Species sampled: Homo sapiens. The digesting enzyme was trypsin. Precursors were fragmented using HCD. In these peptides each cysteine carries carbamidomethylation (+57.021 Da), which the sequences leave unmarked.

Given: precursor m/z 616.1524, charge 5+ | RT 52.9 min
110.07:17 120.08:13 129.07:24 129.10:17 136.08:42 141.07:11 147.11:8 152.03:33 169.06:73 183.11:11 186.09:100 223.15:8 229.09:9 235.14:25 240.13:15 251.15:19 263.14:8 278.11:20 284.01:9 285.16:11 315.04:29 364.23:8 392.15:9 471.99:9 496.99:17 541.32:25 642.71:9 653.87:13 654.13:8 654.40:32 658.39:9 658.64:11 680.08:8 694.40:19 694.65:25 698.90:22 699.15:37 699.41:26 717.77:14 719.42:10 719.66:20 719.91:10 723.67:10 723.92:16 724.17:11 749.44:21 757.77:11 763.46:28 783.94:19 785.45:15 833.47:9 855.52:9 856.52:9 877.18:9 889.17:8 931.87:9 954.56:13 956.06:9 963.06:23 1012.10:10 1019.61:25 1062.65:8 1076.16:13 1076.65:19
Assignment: GQVYNNLHLLSQVLPRLKAFMITRHK, probability 0.99
Modifications: none
Monoisotopic mass: 3075.7280 Da
Mass error: -0.8 ppm
Intensity explained: 55%
Bond coverage: 14 of 25
Source protein: Alpha-N-acetylgalactosaminide alpha-2,6-sialyltransferase 5 (ST6GALNAC5, Q9BVH7)
Location: 183-208
Measured neutral mass: 3075.726 Da
Residues the ladder does not order: G1-Q2, N5-L7, S11-Q12, V13-L14, P15-F20, T23-R24
Peak labels:
imm(H) 110.07
imm(F) 120.08
y1-H2O 129.10
imm(Y) 136.08
y1 147.11
b2-NH3 169.06
b2 186.09
int LH-CO 223.15
int NN 229.09
int VY-CO 235.14
int LH 251.15
int VY 263.14
int YN 278.11
b3 285.16
int LHL 364.23
int YNN 392.15
y4 541.32
y5 654.40
y17 3+ 680.08
y18 3+ 717.77
y12 2+ 749.44
y19 3+ 763.46
y6 785.45
y14 2+ 855.52
y22 3+ 877.18
b24 3+ 931.87
y16-NH3 2+ 954.56
y16 2+ 963.06
y17 2+ 1019.61
y18 2+ 1076.16